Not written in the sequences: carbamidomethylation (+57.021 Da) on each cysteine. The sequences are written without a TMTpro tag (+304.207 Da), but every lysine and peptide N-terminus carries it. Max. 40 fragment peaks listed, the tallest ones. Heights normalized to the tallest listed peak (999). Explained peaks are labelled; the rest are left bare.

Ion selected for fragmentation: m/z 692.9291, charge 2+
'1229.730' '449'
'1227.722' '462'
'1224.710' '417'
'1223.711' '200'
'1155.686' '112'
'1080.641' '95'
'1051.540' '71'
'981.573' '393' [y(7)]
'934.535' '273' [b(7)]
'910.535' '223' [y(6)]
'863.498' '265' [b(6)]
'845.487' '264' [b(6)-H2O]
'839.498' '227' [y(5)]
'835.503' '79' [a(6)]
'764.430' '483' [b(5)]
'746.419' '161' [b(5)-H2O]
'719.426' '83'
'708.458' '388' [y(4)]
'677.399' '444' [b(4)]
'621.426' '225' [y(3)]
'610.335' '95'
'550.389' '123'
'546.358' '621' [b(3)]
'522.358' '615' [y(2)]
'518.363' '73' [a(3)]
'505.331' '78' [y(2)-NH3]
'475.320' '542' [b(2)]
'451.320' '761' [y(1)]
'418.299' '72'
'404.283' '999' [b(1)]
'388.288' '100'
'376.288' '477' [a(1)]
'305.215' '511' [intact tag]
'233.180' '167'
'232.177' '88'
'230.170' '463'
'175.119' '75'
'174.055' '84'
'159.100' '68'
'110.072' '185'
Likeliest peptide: VAAMSVAK, near certain, 99%
PTMs: only the fixed ones; Elemental formula: C49[13C]14H111N11[15N]4O16S; Monoisotopic mass: 1383.8405 Da; Cleavages seen: 7 of 7; Order taken from the database: none

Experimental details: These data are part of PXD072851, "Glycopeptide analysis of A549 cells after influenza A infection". Experimental condition: organism: Homo sapiens; influenza A virus; strain: A549; material: cells; fraction: F14. Proteins were proteolysed with trypsin. Fragmented by HCD.